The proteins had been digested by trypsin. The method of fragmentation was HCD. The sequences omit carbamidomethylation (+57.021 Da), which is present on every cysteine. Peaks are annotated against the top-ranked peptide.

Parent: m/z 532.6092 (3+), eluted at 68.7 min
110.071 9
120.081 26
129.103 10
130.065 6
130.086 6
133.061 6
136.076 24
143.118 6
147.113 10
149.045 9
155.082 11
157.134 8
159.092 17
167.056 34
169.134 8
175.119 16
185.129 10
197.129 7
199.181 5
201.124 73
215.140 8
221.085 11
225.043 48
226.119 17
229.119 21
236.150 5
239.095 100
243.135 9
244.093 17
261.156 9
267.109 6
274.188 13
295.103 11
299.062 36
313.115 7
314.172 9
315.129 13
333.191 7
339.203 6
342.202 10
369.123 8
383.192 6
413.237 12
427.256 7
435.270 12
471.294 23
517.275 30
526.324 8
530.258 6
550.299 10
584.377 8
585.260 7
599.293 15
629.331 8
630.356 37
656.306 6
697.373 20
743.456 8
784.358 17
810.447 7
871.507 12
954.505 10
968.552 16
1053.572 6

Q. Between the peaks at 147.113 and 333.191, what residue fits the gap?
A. The observed gap, 186.078, agrees with the residue mass of tryptophan (W), 186.079.

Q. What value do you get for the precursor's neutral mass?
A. The calculation (m/z − 1.00728) × 3 returns 1594.806 Da.

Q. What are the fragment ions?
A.
- 147.113: y1 +K
- 333.191: y2 +W
- 599.293: y4 +HE
- 413.237: y6²⁺ +LI
- 954.505: y7 +E
- 1053.572: y8 +V
- 229.119: b2 +DL
- 129.103: y1-H2O
- 130.086: y1-NH3
- 201.124: a2
- 110.071: immonium H
- 159.092: immonium W

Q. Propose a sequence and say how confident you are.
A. DLDQAVELIHEWK
Estimated confidence: almost certain
Lower-ranked matches: none found
Probable second peptide in the scan: LALEVVPGAIINEVR, 3+, precursor 531.65. Ions: y1 175.119, b2 185.129, y2 274.188, b4 427.256, y4 517.275, b5 526.324, y5 630.356, y9 968.552